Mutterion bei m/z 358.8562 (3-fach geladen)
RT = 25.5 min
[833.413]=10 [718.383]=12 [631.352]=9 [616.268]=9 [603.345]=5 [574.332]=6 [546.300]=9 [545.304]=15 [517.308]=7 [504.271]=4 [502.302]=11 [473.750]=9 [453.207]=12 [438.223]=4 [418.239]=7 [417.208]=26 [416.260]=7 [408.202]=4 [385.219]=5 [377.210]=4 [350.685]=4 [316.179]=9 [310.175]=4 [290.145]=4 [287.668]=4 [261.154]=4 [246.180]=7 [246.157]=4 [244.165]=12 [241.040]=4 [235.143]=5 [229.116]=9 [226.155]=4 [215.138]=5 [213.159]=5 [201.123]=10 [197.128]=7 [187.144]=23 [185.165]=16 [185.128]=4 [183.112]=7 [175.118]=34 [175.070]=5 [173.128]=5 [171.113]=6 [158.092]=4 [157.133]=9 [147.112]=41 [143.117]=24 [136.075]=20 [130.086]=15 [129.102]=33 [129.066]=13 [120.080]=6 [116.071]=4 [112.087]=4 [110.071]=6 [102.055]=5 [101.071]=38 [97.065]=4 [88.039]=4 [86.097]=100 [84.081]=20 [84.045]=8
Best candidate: GALDSGGVKDR
Confidence in the match: firm
Alternative assignments: none
Elemental formula: C43H75N15O17
Theoretical neutral mass: 1073.5465 Da
Precursor error: +0.2 ppm
Share of listed intensity explained: 49%
Bond coverage: 9 of 10
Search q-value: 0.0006
Precursor neutral mass: 1073.547 Da
Order not shown by the fragments: G1-A2
Ion assignments:
84.081 → imm. K-NH3
86.097 → imm. L/I
88.039 → imm. D
101.071 → a2
112.087 → imm. R-NH3
129.066 → b2
157.133 → internal-AL-CO
158.092 → y1-NH3
175.118 → y1
185.128 → internal-AL
201.123 → internal-LD-CO
229.116 → internal-LD
287.668 → y5++
290.145 → y2
316.179 → y6++
408.202 → y8-H2O++
417.208 → y8++
418.239 → y3
473.750 → y9++
517.308 → y4
574.332 → y5
631.352 → y6
718.383 → y7
833.413 → y8

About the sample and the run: Seawater sequentially filtered (10, 3, 0.2 µm); 0.2 µm filter proteins extracted, TCA precipitated, SDS-PAGE separated into 20 gel slices, in-gel trypsin digestion; label-free LC-MS/MS on Q Exactive. The sample: organism: bacterioplankton community (unclassified bacteria); material: seawater, 0.2-3 µm filter fraction (free-living bacteria); setting: coastal North Sea, 1 m depth, spring phytoplankton bloom; time: sampling day 7; time of day: 9 pm (late); fraction: gel slice 20. Cleavage enzyme: trypsin. The spectra come from Q Exactive, and fragmentation was by HCD.